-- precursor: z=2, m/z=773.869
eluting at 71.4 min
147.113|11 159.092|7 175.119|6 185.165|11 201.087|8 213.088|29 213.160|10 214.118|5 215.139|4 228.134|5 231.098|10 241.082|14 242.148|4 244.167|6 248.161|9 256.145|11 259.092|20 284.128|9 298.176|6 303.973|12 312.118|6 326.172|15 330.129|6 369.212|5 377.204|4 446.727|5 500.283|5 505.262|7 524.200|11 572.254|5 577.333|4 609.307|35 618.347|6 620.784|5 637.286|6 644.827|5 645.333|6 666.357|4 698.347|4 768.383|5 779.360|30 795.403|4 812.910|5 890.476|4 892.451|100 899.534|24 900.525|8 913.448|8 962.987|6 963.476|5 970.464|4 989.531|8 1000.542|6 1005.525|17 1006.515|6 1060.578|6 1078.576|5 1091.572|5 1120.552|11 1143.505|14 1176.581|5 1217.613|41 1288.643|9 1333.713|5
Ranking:
  EEAPDILC[Carbamidomethyl]LQ[Deamidated]ETK (tentative, 60%)
Precursor neutral mass: 1545.723 Da
Annotated peaks:
mz,ion
147.113,y1
201.087,internal EA
213.088,internal PD
231.098,a2
241.082,b2-H2O
248.161,y2
259.092,b2
312.118,b3-H2O
326.172,internal PDI
330.129,b3
377.204,y3
446.727,y7 2+
524.200,b5-H2O
609.307,y10 2+
637.286,b6-H2O
644.827,y11 2+
645.333,y11 2+ isotope
768.383,b7
779.360,y6
892.451,y7
1005.525,y8
1120.552,y9
1217.613,y10
1288.643,y11

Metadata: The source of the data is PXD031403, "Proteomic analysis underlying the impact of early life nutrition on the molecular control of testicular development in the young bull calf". In terms of species, the sample is from Bos taurus. Sample details: material: testes parenchyma. The proteins had been digested by trypsin. Spectra from Q Exactive, fragmentation method HCD.